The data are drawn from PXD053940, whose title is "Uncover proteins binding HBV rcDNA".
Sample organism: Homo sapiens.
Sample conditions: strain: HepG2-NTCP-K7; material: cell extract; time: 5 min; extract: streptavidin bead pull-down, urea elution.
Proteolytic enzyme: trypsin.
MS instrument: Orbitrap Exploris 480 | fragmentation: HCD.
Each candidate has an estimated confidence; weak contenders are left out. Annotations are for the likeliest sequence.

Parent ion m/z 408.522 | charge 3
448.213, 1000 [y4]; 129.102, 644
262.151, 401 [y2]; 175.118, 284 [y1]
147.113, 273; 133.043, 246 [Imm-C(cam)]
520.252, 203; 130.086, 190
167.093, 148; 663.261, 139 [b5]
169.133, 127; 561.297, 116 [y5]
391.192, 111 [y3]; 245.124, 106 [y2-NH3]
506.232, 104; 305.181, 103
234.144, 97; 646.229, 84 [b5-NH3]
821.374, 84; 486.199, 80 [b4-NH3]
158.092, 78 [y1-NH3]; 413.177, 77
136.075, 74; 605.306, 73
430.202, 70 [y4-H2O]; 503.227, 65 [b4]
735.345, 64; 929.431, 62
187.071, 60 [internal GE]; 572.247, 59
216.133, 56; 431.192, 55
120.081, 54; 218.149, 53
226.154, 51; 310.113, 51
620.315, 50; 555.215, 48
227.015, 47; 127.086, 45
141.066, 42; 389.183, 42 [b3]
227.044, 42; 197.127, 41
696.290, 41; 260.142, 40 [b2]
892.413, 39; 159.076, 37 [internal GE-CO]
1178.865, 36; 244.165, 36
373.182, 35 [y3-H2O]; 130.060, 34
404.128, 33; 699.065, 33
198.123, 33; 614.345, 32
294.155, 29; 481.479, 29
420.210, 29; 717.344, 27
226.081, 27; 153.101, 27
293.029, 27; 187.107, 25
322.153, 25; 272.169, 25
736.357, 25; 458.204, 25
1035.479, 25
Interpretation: KMENC(+57.02)LGESR [secure]
Mods: carbamidomethylation on C5 | Theoretical neutral mass: 1222.5434 Da | Bond coverage: 8 of 9 | Source protein: LIM domain and actin-binding protein 1 (LIMA1, Q9UHB6) | Protein positions: 160-169 | Observed mass: 1222.544 Da | Stretches of unproven order: K1-M2